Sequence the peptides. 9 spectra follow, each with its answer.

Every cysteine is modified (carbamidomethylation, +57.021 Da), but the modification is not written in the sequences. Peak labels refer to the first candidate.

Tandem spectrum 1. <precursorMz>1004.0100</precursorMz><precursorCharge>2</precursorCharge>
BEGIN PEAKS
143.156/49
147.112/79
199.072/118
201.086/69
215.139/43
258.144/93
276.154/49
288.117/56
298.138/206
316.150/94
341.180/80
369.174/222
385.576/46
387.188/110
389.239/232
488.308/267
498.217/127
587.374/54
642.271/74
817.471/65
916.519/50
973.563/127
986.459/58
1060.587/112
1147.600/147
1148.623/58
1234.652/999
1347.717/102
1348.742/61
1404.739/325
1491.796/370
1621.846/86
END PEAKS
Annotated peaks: 147.11 [y1] | 199.07 [b2-H2O] | 201.09 [int(AE)] | 258.14 [y2-H2O] | 276.15 [y2] | 288.12 [int(AES)] | 298.14 [b3-H2O] | 316.15 [b3] | 369.17 [b4-H2O] | 387.19 [b4] | 389.24 [y3] | 488.31 [y4] | 498.22 [b5-H2O] | 587.37 [y5] | 642.27 [b7-H2O] | 817.47 [y7] | 916.52 [y8] | 973.56 [y9] | 1060.59 [y10] | 1147.60 [y11] | 1234.65 [y12] | 1347.72 [y13] | 1404.74 [y14] | 1491.80 [y15]
Best candidate: ESVAESGISSSGVETVVLEK - 0.99
Bonds covered: 16 of 19

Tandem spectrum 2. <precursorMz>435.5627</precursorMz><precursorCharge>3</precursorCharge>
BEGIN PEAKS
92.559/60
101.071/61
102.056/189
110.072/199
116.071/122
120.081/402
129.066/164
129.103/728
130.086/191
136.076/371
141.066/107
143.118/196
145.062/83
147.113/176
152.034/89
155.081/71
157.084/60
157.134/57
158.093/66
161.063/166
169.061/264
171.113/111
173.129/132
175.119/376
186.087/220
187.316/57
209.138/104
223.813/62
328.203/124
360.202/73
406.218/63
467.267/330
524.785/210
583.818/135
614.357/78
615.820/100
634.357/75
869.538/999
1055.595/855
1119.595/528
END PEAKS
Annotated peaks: 101.07 [Q immonium] | 158.09 [a2] | 169.06 [b2-NH3] | 175.12 [y1] | 186.09 [b2] | 328.20 [y6-CH4SO^2] | 360.20 [y6^2] | 467.27 [y8^2] | 524.79 [y9^2] | 615.82 [y11-NH3^2] | 1055.60 [y10-CH4SO] | 1119.60 [y10]
Best candidate: GQADTIGIAM[Oxidation]RR - 0.90
Bonds covered: 5 of 11; Protein: DNA-directed RNA polymerase subunit alpha (rpoA, P56762)

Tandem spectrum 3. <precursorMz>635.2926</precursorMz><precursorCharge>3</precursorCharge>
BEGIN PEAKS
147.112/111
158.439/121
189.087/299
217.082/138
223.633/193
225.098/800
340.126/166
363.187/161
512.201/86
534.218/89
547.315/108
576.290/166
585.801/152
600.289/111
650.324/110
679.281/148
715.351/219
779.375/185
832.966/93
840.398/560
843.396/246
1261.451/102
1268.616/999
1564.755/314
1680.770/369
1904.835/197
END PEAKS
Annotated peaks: 147.11 [y1] | 189.09 [int(ST)] | 217.08 [int(DT)] | 225.10 [b2] | 340.13 [b3] | 363.19 [y3] | 512.20 [b5] | 547.32 [y5] | 679.28 [b13^2] | 715.35 [y7-H2O] | 840.40 [y16^2] | 1564.76 [y15]
Best candidate: SHDTAESTREGADIASEK - 0.90
Bonds covered: 6 of 17

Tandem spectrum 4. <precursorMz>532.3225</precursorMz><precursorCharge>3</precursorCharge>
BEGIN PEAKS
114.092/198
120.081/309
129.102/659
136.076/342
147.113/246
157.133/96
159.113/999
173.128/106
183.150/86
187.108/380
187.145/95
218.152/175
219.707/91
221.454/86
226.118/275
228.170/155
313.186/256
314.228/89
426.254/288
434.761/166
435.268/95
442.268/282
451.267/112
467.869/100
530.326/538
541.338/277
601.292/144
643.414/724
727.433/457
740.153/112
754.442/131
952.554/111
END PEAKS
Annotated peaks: 129.10 [y1-H2O] | 147.11 [y1] | 159.11 [a2] | 187.11 [b2] | 218.15 [y2] | 226.12 [int(PQ)] | 228.17 [int(VK)] | 313.19 [int(QLA)] | 426.25 [y8-NH3^2] | 434.76 [y8^2] | 442.27 [y4-NH3] | 530.33 [y5] | 643.41 [y6] | 727.43 [b7] | 754.44 [y7-NH3] | 952.55 [b9]
Best candidate: SVVKLEAPQLAQIAK - 0.90
Bonds covered: 6 of 14; Protein: ATP synthase subunit delta, chloroplastic (ATPD, Q9SSS9)

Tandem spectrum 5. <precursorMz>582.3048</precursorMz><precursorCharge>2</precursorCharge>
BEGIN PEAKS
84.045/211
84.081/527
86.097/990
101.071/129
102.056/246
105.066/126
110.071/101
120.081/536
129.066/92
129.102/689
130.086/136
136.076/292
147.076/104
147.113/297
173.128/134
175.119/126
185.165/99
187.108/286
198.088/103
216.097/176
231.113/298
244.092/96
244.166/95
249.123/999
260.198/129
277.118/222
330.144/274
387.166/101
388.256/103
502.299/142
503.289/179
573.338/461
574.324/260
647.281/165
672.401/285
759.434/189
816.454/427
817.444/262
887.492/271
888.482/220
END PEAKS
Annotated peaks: 84.05 [E-H2O immonium] | 84.08 [K-NH3 immonium] | 86.10 [L/I immonium] | 101.07 [int(AG-CO)] | 102.06 [a1] | 120.08 [F immonium] | 129.07 [int(AG)] | 129.10 [y1-H2O] | 130.09 [y1-NH3] | 147.11 [y1] | 187.11 [int(SV)] | 198.09 [int(AGS-H2O)] | 216.10 [int(AGS)] | 249.12 [a2] | 260.20 [y2] | 277.12 [b2] | 330.14 [b3-H2O] | 387.17 [b4-H2O] | 388.26 [y4] | 502.30 [y5] | 573.34 [y6] | 672.40 [y7] | 759.43 [y8] | 816.45 [y9] | 887.49 [y10]
Best candidate: EFAGSVANGALK - 0.99
Bonds covered: 9 of 11

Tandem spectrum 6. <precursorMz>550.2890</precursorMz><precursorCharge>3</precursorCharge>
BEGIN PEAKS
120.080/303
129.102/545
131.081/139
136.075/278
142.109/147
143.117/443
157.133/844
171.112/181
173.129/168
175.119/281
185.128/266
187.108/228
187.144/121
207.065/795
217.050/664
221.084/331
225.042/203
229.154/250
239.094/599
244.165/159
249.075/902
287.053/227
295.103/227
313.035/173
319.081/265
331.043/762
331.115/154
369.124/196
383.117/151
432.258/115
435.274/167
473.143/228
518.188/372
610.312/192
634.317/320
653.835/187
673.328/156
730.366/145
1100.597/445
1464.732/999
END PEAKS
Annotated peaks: 157.13 [a2] | 175.12 [y1] | 185.13 [b2] | 244.17 [a3] | 432.26 [y4] | 634.32 [y6] | 653.84 [y13^2] | 1464.73 [y15]
Best candidate: ALSASTGADKLSDGISR - 0.90
Bonds covered: 5 of 16

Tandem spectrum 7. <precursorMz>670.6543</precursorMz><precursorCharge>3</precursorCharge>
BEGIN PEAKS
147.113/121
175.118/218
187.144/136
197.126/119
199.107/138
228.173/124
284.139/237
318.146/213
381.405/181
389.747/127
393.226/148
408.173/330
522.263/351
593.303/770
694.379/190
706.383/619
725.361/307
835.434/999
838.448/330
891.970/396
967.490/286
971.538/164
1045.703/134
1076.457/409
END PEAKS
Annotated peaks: 175.12 [y1] | 318.15 [b3] | 393.23 [y3] | 522.26 [y4] | 593.30 [y5] | 706.38 [y6] | 835.43 [y7] | 1076.46 [b10]
Best candidate: M[Oxidation]GIVKDDDEGVEIAEFAR - 0.90
Bonds covered: 8 of 17

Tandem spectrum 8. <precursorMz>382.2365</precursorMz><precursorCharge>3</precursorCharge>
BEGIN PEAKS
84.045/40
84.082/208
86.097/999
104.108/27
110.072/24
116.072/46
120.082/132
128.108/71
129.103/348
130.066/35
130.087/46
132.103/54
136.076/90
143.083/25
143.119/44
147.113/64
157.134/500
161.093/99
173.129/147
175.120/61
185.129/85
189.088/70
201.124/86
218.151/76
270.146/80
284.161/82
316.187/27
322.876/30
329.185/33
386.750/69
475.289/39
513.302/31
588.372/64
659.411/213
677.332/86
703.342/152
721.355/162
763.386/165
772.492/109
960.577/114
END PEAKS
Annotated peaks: 84.05 [E-H2O immonium] | 84.08 [K-NH3 immonium] | 86.10 [L/I immonium] | 129.10 [y1-H2O] | 130.09 [y1-NH3] | 147.11 [y1] | 157.13 [a2] | 161.09 [int(TS-CO)] | 185.13 [b2] | 189.09 [int(TS)] | 201.12 [y2-NH3] | 218.15 [y2] | 329.19 [y3-H2O] | 386.75 [y7^2] | 475.29 [y4] | 588.37 [y5] | 659.41 [y6] | 772.49 [y7] | 960.58 [y9]
Best candidate: ALTSLALKEAK - 0.99
Bonds covered: 7 of 10

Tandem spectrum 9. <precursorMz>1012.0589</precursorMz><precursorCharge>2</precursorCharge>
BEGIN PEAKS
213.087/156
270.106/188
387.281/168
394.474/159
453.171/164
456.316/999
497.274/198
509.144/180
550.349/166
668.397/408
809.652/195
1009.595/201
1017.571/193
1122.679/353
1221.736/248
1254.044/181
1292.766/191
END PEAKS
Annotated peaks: 213.09 [int(PD)] | 270.11 [int(PGD)] | 453.17 [b6-H2O] | 456.32 [y4] | 668.40 [y6] | 1009.60 [y9] | 1122.68 [y10] | 1221.74 [y11] | 1292.77 [y12]
Best candidate: GGSPGDLFAVIEVIPDPVLK - 0.90
Bonds covered: 6 of 19

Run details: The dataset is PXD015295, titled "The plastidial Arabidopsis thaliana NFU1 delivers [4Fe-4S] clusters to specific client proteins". The sample originates from Arabidopsis thaliana. Protease: trypsin. Source instrument: Q Exactive. Processing: isotope clusters collapsed and converted to charge 1; other peaks left as measured.